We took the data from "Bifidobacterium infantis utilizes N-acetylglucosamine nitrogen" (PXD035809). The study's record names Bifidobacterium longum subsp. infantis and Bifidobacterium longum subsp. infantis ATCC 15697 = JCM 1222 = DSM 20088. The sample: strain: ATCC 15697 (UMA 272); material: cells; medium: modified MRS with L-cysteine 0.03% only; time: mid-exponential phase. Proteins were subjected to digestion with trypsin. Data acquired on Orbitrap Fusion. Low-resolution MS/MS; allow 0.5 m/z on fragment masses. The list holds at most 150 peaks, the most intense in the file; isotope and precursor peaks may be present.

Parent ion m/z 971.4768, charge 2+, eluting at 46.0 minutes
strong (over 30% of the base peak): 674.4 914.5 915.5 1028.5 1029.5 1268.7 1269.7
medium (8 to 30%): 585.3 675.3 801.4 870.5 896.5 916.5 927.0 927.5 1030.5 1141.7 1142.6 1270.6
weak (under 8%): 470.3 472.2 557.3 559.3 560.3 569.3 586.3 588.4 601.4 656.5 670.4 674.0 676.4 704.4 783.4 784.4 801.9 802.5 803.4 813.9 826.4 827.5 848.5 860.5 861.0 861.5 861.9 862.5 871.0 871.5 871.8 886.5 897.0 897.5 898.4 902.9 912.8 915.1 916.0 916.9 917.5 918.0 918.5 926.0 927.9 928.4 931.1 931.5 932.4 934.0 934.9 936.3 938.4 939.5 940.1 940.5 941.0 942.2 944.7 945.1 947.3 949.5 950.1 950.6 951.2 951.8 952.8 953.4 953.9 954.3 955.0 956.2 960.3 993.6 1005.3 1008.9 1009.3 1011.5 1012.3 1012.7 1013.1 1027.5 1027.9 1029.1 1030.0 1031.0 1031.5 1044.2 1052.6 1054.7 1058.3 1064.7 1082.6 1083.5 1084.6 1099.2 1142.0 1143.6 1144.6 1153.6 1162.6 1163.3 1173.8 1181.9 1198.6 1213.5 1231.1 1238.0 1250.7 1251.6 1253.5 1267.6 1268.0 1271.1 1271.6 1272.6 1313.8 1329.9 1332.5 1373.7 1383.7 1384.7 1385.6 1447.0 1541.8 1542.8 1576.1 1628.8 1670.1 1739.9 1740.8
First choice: ALESPATMLPAWDPMGALA, probability 0.99
Modified residues: none; Calculated monoisotopic mass: 1940.9376 Da; Bonds covered: 7 of 18; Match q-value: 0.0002; Measured neutral mass: 1940.939 Da; Residues the ladder does not order: A1-S4, P5-A6, T7-M8, P10-A11, P14-A19
Peak assignments: 559.3 -> y6; 560.3 -> y6 isotope; 674.4 -> y7; 675.3 -> y7 isotope; 783.4 -> b8-H2O; 801.4 -> b8; 860.5 -> y8; 896.5 -> b9-H2O; 914.5 -> b9; 1028.5 -> y10; 1082.6 -> b11; 1083.5 -> b11 isotope; 1141.7 -> y11; 1250.7 -> b12-H2O; 1251.6 -> b12-H2O isotope; 1268.7 -> b12; 1269.7 -> b12 isotope; 1373.7 -> y13; 1383.7 -> b13; 1384.7 -> b13 isotope; 1541.8 -> y15; 1542.8 -> y15 isotope